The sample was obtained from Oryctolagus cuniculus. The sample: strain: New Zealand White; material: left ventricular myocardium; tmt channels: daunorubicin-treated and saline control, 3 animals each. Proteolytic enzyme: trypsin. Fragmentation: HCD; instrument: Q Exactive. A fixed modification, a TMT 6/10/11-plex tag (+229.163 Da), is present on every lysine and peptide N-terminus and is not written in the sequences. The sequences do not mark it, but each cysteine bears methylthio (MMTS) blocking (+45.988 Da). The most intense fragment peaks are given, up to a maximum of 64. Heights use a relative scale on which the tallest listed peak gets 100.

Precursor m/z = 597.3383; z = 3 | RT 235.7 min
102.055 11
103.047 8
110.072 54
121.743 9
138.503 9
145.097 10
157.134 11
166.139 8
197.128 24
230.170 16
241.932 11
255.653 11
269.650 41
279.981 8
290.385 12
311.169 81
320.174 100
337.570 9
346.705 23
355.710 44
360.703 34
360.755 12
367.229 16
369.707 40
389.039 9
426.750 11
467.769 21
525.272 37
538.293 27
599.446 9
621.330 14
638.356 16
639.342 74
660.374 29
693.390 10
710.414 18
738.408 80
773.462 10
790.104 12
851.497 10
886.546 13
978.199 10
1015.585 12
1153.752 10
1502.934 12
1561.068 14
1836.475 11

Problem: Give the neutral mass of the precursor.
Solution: The calculation (m/z − 1.00728) × 3 returns 1788.993 Da.

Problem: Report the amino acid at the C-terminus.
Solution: K = lysine.

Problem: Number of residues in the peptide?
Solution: The peptide has 11 residues.

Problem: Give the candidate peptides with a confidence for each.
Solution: LSTELIEHICK - high

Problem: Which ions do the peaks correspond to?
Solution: imm. E 102.055 | imm. H 110.072 | cleaved tag 230.170 | y3-NH3 2+ 311.169 | y2 525.272 | y3-NH3 621.330 | y3 638.356 | b4 660.374 | b5 773.462 | b6 886.546 | b7 1015.585

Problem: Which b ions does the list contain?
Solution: b4, b5, b6 and b7.

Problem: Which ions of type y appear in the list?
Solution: y2 and y3.

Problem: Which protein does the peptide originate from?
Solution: Dynamin-type G domain-containing protein (G1TJ20), residues 327 to 337; it is shared, with other genes numbering 2.

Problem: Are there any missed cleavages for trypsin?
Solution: Missed cleavages: none.